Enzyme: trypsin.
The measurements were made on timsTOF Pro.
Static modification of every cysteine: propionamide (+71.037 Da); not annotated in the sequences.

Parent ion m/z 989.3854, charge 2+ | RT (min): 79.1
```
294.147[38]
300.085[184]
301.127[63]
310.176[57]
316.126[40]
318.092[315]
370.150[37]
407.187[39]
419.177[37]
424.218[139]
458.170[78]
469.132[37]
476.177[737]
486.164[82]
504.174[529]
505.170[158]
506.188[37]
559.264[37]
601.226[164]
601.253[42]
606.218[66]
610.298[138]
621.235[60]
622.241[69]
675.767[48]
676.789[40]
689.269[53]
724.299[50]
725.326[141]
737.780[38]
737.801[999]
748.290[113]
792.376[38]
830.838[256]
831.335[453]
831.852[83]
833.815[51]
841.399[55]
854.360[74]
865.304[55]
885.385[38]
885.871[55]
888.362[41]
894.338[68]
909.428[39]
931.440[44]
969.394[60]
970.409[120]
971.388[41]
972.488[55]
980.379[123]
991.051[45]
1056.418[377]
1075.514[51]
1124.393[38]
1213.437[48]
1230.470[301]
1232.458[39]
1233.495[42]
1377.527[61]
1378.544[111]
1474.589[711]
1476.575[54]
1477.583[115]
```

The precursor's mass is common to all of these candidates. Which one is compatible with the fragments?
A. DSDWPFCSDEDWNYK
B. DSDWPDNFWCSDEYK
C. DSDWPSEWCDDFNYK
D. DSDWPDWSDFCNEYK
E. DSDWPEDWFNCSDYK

A, which is DSDWPFCSDEDWNYK.

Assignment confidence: 0.99
Peak annotations: 310.18: y2, 424.22: y3, 610.30: y4, 725.33: y5, 854.36: y6, 969.39: y7, 1056.42: y8, 1230.47: y9, 1377.53: y10, 689.27: y10^2, 1474.59: y11, 737.80: y11^2, 830.84: y12^2, 888.36: y13^2, 318.09: b3, 504.17: b4, 601.23: b5, 748.29: b6, 1124.39: b9, 407.19: y3-17, 1213.44: y9-17, 300.09: b3-18, 486.16: b4-18, 476.18: a4, 980.38: precursor-18^2, 301.13: internal-WN, 621.24: internal-PFCSD, 831.34: y12^2 isotope